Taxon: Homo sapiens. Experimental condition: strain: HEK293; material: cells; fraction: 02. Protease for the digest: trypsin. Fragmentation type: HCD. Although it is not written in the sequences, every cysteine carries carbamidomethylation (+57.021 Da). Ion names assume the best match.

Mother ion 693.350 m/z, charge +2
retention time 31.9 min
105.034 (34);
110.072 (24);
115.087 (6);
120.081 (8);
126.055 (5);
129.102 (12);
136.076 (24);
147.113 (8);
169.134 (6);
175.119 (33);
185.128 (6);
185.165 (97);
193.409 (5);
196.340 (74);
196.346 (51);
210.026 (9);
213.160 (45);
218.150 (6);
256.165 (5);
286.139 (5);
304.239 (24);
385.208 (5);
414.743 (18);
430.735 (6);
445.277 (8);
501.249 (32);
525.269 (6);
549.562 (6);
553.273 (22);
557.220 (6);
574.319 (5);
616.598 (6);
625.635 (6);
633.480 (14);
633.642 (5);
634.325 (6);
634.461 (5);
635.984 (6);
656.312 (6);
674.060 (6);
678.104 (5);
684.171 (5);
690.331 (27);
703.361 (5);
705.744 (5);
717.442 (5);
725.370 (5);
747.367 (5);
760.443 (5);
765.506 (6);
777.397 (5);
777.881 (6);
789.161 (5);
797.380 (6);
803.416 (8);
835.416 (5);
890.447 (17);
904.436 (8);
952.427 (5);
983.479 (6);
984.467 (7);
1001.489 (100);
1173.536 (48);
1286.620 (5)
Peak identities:
ion	m/z
y1 +K	147.113
y2 +A	218.150
y4 +LN	445.277
y5 +E	574.319
y6 +E	703.361
y8 +SN	904.436
y9 +P	1001.489
y9++	501.249
y11 +GN[Deamidated]	1173.536
y12 +L	1286.620
b2 +VL	213.160
b4 +GN[Deamidated]	385.208
y1-H2O	129.102
y9-H2O	983.479
y9-NH3	984.467
a2	185.165
int. LGN[Deamidated]	286.139
int. PSNEE	557.220
Leading candidate: VLGN[Deamidated]PSNEELNAK
How sure: almost certain, 99%
Mods: deamidation on N4
Chemical formula: C58H96N16O23
Theoretical neutral mass: 1384.6834 Da
From protein: Myosin light chain 1/3, skeletal muscle isoform (MYL1, P05976)